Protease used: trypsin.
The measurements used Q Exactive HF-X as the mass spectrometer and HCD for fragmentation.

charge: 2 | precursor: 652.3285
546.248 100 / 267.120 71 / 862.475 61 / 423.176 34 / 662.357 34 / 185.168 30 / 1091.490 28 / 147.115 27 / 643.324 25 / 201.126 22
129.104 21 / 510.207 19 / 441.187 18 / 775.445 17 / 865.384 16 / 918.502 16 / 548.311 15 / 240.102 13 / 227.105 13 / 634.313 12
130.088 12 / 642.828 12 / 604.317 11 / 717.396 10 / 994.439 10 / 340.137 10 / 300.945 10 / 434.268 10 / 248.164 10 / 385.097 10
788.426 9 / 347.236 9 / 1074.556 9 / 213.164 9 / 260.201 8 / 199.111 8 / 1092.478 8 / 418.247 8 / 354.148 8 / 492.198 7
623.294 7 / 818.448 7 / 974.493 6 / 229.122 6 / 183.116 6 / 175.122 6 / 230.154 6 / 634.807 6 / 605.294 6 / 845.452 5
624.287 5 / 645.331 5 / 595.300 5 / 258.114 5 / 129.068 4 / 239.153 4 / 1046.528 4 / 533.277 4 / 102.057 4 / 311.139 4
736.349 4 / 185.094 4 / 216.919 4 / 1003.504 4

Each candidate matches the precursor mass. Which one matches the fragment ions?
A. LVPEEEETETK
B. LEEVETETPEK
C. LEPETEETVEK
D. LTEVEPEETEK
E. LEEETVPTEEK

Answer: A

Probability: 0.99
Ion assignments:
immonium E	102.057
y1-H2O	129.104
y1-NH3	130.088
y1	147.115
a2	185.168
b2	213.164
y2-H2O	230.154
y2	248.164
y9++	546.248
precursor-H2O++	643.324
y6	736.349
y7	865.384
y8	994.439
y9	1091.490